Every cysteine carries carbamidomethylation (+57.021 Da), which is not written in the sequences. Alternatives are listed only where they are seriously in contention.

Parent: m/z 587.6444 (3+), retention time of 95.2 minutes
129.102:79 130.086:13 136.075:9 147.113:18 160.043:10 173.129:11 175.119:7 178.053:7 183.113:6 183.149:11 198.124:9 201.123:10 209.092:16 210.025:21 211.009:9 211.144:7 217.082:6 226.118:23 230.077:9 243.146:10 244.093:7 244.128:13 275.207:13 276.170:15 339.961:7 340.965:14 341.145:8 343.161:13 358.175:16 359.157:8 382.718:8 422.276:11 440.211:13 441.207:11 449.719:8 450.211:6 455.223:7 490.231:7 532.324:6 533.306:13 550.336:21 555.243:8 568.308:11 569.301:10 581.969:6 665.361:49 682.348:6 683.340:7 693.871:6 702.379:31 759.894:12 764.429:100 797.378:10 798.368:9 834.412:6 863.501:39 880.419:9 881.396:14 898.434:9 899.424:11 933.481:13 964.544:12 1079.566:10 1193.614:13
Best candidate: NKDPLNDTVVDQFKK
How sure: 99%
Mods: none | Molecular formula: C77H125N21O26 | Mass error: +0.5 ppm | Intensity explained: 80% | Bonds covered: 13 of 14 | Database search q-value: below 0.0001 | Neutral mass: 1759.911 Da | Residues the ladder does not order: N1-K2
Peak labels: y1+ at 147.11; y2+ at 275.21; y3+ at 422.28; y4+ at 550.34; y5+ at 665.36; y6+ at 764.43; y6++ at 382.72; y7+ at 863.50; y8+ at 964.54; y9+ at 1079.57; y10+ at 1193.61; y12++ at 702.38; y13++ at 759.89; b2+ at 243.15; b3+ at 358.18; b4+ at 455.22; b5+ at 568.31; b6+ at 682.35; b7+ at 797.38; b8+ at 898.43; b8++ at 449.72; y1-H2O+ at 129.10; y1-NH3+ at 130.09; y4-H2O+ at 532.32; y4-NH3+ at 533.31; y12-NH3++ at 693.87; b2-NH3+ at 226.12; b3-NH3+ at 341.15; b8-H2O+ at 880.42; b8-NH3+ at 881.40; b8-NH3++ at 441.21; precursor-NH3+++ at 581.97; internal TV-CO at 173.13; internal TV-H2O at 183.11; internal PL-CO at 183.15; internal TV at 201.12; internal PL at 211.14; internal DT at 217.08; internal ND at 230.08; internal DQ at 244.09; internal KD at 244.13; internal FK at 276.17; internal LND at 343.16; internal DPLN at 440.21; internal VDQF at 490.23

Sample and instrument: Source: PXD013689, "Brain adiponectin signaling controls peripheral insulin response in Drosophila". The sample originates from Drosophila melanogaster. Sample details: material: whole larvae lysate; extract: anti-Myc immunoprecipitation. The digesting enzyme was trypsin. Acquisition instrument: Q Exactive.